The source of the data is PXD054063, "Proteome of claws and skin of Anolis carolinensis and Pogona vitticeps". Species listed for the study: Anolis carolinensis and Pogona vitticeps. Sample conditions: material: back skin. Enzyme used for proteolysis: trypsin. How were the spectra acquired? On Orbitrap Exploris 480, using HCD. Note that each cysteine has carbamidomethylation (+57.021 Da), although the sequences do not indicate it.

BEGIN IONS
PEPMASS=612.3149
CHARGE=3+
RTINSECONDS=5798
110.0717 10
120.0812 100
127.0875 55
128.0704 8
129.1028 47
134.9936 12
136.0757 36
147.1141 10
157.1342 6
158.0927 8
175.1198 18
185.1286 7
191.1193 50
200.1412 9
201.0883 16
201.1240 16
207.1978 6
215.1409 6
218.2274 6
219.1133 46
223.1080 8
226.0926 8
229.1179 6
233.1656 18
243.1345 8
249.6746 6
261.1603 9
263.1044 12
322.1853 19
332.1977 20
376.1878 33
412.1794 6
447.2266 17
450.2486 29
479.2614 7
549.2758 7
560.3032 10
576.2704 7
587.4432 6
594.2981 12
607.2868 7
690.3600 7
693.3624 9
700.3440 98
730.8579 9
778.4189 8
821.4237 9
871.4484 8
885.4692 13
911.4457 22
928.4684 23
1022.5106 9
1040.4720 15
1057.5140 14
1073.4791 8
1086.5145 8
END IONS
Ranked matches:
* FALFDLAEGK[Carbamyl]SYQFR: fairly confident, 90%
Molecular formula: C86H123N21O24
Intensity explained: 68%
Precursor neutral mass: 1833.923 Da
Order not shown by the fragments: F1-A2, L6-A7, S11-Y12
Labelled peaks: {"120.08": "immonium F", "136.08": "immonium Y", "157.13": "int(AL-CO)", "158.09": "y1-NH3", "175.12": "y1", "185.13": "int(AL)", "191.12": "a2", "201.09": "int(AE)", "201.12": "int(DL-CO)", "219.11": "b2", "229.12": "int(DL)", "233.17": "int(LF-CO)", "261.16": "int(LF)", "263.10": "int(FD)", "322.19": "y2", "332.20": "b3", "376.19": "int(LFD)", "447.23": "int(ALFD)", "450.25": "y3", "479.26": "b4", "594.30": "b5", "700.34": "y5", "778.42": "b7", "871.45": "y6", "911.45": "y7-NH3", "928.47": "y7", "1040.47": "y8-NH3", "1057.51": "y8"}